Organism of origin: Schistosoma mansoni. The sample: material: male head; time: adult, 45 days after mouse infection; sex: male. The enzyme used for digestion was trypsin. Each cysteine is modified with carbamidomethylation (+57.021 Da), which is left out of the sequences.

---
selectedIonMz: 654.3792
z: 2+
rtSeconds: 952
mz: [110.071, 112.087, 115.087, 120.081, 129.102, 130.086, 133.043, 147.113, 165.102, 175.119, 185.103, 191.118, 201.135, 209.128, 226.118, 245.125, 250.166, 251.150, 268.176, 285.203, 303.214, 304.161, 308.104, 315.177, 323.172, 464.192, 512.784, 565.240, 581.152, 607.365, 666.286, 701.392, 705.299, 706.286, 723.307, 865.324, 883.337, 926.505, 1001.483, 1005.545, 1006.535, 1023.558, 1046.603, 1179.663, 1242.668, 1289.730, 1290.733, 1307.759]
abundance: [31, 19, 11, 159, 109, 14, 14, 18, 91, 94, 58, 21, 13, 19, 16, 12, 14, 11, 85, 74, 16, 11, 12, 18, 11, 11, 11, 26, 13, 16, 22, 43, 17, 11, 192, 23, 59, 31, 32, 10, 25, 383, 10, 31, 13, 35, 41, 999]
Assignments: 1307.759 is precursor; 1023.558 is y10; 175.119 is y1; 268.176 is b2-17; 285.203 is b2; 701.392 is y7; 926.505 is y9; 1179.663 is y11; 1006.535 is y10-17; 112.087 is Imm-R-17; 315.177 is y3-18; 607.365 is b5; 245.125 is y2-17; 323.172 is internal PPQ; 1046.603 is b10; 1005.545 is y10-18
Interpretation: KRPPQPLSAASR
Confidence: very high, 99%
Competing matches: none
PTMs: none
Molecular formula: C56H98N20O16
Theoretical neutral mass: 1306.7470 Da
Precursor mass error: -2.4 ppm
Explained intensity: 62%
Neutral mass: 1306.744 Da
Order not shown by the fragments: P4-Q5, P6-A10